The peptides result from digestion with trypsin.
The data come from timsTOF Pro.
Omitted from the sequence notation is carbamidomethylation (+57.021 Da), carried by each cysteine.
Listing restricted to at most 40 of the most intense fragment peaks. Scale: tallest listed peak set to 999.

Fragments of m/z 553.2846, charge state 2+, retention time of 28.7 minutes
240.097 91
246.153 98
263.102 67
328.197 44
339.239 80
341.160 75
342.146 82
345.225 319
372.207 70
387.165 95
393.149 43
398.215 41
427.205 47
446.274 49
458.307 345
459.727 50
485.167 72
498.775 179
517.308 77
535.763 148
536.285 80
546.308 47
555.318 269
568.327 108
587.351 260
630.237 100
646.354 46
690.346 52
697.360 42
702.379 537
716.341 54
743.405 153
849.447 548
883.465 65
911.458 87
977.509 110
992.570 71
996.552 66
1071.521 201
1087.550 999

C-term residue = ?
Arginine (R)

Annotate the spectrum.
240.10 -> b2-NH3, 246.15 -> y2, 263.10 -> int FD, 328.20 -> y3-NH3, 345.23 -> y3, 387.17 -> b3-NH3, 458.31 -> y4, 587.35 -> y5, 702.38 -> y6, 849.45 -> y7, 977.51 -> y8

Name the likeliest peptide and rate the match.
{"QQFDEIVAR": 0.99}